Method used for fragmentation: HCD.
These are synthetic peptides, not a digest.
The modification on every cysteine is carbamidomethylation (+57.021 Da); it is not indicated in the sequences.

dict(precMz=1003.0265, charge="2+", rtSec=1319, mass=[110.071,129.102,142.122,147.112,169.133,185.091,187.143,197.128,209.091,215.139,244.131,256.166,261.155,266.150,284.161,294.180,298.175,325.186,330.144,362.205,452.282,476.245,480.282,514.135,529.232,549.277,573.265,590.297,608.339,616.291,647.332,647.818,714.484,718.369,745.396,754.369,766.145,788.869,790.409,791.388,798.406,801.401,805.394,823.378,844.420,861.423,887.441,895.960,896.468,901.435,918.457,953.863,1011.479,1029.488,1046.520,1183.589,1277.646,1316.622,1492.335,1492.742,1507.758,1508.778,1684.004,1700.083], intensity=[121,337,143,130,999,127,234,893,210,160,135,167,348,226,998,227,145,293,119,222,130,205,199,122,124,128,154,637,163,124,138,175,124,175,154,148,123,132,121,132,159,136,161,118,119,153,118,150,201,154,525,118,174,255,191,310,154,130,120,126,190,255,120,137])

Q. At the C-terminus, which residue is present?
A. Residue: lysine (K).

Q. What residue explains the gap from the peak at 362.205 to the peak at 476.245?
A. The residue matching the gap of 114.040 is asparagine (N), residue mass 114.043.

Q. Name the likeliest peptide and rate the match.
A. LTPVSPVQHQGATVNNTNK (confidence 0.99)

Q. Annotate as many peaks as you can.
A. 284.16 (internal PVS), 197.13 (b(2)-18), 590.30 (y(5)), 918.46 (y(9)), 261.16 (y(2)), 129.10 (y(1)-18), 1183.59 (y(11)), 325.19 (internal PVQ), 1029.49 (y(10)-17), 187.14 (a(2)), 294.18 (b(3)-18), 266.15 (internal PVS-18), 362.21 (y(3)), 476.25 (y(4)), 896.47 (y(17)(2+) 13C), 480.28 (b(5)-18), 1046.52 (y(10)), 1507.76 (y(14)), 647.82 (y(12)-17(2+)), 608.34 (internal PVSPVQ), 215.14 (b(2)), 573.27 (y(5)-17), 901.44 (y(9)-17), 895.96 (y(17)(2+)), 298.18 (internal TPV), 244.13 (y(2)-17), 147.11 (y(1)), 185.09 (internal SP), 110.07 (imm(H)), 790.41 (y(7)), 844.42 (y(8)-17), 887.44 (y(17)-17(2+))

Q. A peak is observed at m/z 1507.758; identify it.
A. Assignment for m/z 1507.758: y(14), i.e. the last 14 residues (PVQHQGATVNNTNK), charge 1+.

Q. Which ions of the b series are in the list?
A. b2.

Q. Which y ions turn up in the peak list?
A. y1, y2, y3, y4, y5, y7, y9, y10, y11, y14 and y17.